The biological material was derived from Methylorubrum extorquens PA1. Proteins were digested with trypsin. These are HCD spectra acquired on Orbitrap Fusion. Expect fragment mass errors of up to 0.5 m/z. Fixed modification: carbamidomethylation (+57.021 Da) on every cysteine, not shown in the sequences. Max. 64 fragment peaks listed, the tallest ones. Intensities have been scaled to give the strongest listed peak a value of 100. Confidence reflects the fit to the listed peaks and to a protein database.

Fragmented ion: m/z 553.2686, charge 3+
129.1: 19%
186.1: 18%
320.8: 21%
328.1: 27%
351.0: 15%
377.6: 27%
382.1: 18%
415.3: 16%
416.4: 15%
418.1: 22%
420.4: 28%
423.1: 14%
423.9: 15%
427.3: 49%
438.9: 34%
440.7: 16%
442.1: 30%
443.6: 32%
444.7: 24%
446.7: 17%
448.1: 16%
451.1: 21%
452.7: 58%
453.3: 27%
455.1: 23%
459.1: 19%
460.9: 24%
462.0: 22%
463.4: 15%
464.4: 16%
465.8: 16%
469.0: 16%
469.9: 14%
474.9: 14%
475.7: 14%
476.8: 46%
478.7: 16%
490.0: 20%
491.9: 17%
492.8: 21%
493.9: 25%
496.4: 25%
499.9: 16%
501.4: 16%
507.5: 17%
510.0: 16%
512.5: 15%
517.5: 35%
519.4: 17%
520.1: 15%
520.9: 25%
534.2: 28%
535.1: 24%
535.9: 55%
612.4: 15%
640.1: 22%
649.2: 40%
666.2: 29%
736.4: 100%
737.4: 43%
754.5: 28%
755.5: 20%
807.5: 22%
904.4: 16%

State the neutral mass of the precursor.
With 1.00728 as the proton mass, (m/z − 1.00728) × 3 = 1656.784 Da.

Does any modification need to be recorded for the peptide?
No, none to report.

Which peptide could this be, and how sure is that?
GKAAPSGANPASDNSGTR (99%)

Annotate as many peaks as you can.
129.1 -> b(3)++, 186.1 -> b(2), 320.8 -> b(8)++, 420.4 -> y(4), 452.7 -> y(9)++, 510.0 -> y(10)++, 534.2 -> y(5), 649.2 -> y(6), 666.2 -> y(14)++, 736.4 -> y(7), 737.4 -> y(7) M+1, 754.5 -> b(9), 807.5 -> y(8), 904.4 -> y(9)

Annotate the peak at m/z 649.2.
m/z 649.2 is due to y(6), that is, the last 6 residues (DNSGTR), charge 1+.

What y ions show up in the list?
y4, y5, y6, y7, y8, y9, y10 and y14.

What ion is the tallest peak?
The ion y(7) accounts for m/z 736.4: the last 7 residues (SDNSGTR), charge 1+.